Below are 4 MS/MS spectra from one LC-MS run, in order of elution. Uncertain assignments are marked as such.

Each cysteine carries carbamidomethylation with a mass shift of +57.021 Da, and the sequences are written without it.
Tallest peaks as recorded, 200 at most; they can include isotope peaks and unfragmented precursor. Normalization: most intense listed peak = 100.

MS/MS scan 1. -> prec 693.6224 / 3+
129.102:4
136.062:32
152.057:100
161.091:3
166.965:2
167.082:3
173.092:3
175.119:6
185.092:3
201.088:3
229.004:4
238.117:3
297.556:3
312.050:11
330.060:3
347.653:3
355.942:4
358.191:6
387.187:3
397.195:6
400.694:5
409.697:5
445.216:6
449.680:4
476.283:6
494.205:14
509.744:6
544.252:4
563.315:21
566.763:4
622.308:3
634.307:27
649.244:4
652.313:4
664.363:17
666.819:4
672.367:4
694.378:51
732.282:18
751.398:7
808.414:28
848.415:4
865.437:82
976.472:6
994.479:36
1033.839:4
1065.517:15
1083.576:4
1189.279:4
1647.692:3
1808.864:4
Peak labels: [(175.119, "y1 +R"), (476.283, "y4 +STL"), (563.315, "y5 +S"), (664.363, "y6 +T"), (751.398, "y7 +S"), (808.414, "y8 +G"), (865.437, "y9 +G"), (994.479, "y10 +E"), (1065.517, "y11 +A"), (649.244, "b6"), (848.415, "y9-17"), (976.472, "y10-18"), (666.819, "y14-98^2"), (397.195, "b4-98"), (732.282, "b7-98"), (494.205, "b10-98^2"), (167.082, "int PS-18"), (173.092, "int AE-28"), (185.092, "int PS"), (201.088, "int AE")]
Best candidate: GNS[+79.9663]RPGT[+79.9663]PSAEGGSTSSTLR
Assignment confidence: favoured, 75%
Alternative assignments: GNS[+79.9663]RPGTPS[+79.9663]AEGGSTSSTLR, outside chance, 20%
Species: Homo sapiens
Neutral mass: 2077.845 Da

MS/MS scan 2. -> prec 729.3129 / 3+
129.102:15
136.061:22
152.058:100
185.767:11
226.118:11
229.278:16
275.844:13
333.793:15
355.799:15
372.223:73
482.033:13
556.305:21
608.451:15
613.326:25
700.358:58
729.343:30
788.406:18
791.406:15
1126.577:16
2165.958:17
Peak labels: [(372.223, "y4"), (556.305, "y6 +PS"), (613.326, "y7 +G"), (700.358, "y8 +S"), (129.102, "y1-18"), (226.118, "int PGA")]
Best candidate: LSVSSNDTQES[+79.9663]GNSSGPSPGAK
Assignment confidence: outside chance, 15%
Alternative assignments: LSVS[+79.9663]SNDTQESGNSSGPSPGAK, outside chance, 10%; LSVSS[+79.9663]NDTQESGNSSGPSPGAK, outside chance, 10%; LS[+79.9663]VSSNDTQESGNSSGPSPGAK, outside chance, 10%; something else, uncertain, 55%
Neutral mass: 2184.917 Da

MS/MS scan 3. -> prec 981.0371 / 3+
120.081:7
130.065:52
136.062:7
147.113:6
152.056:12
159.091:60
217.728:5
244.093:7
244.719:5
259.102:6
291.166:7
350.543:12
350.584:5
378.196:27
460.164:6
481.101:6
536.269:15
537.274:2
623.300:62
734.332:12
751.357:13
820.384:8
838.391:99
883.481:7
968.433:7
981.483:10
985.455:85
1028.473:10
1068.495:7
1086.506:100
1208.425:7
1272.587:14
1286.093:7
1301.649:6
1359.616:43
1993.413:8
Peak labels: [(147.113, "y1 +K"), (291.166, "y3 +GS"), (378.196, "y4 +S"), (536.269, "y6 +GT"), (623.300, "y7 +S"), (751.357, "y8 +Q"), (838.391, "y9 +S"), (985.455, "y10 +F"), (1086.506, "y11 +T"), (1272.587, "y12 +W"), (1359.616, "y13 +S"), (259.102, "b3 +GNS"), (734.332, "y8-17"), (820.384, "y9-18"), (968.433, "y10-17"), (1068.495, "y11-18"), (244.093, "int NE"), (460.164, "int NEES"), (120.081, "F immonium"), (159.091, "W immonium"), (537.274, "y6 iso1")]
Best candidate: GNSS[+79.9663]DHEGCWNEESWTFSQSGTSGSK
Assignment confidence: favoured, 65%
Alternative assignments: GNS[+79.9663]SDHEGCWNEESWTFSQSGTSGSK, outside chance, 25%
Species: Homo sapiens
Neutral mass: 2940.089 Da

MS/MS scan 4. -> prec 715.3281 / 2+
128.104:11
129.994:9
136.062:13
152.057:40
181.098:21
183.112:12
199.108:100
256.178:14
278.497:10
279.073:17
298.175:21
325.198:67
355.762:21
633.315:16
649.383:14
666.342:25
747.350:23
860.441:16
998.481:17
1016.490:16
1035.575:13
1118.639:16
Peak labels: [(256.178, "b2 +RV"), (633.315, "b5 +S[+79.9663]PL"), (747.350, "b6 +N"), (860.441, "b7 +L"), (199.108, "y2-98"), (279.073, "y2-18"), (298.175, "y3-98"), (325.198, "b3-98"), (649.383, "b6-98"), (1016.490, "b9-18"), (1035.575, "b10-98"), (666.342, "precursor-98^2")]
Best candidate: RVS[+79.9663]PLNLSSVT[+79.9663]P
Assignment confidence: favoured, 80%
Alternative assignments: RVS[+79.9663]PLNLSS[+79.9663]VTP, outside chance, 10%; RVS[+79.9663]PLNLS[+79.9663]SVTP, outside chance, 10%
Species: Homo sapiens
Neutral mass: 1428.642 Da

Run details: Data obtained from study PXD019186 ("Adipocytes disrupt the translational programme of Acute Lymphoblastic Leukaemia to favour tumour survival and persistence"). The sample is from Homo sapiens. The study asks how bone marrow adipocytes change the signalling of acute lymphoblastic leukaemia cells. Nalm-6 cells were co-cultured with 3T3-L1 adipocytes or pre-adipocytes for 24 or 72 h, then profiled by label-free phosphoproteomics. There were two biological replicates per condition, each injected twice. The sample was digested using trypsin. Instrument for these spectra: Q Exactive.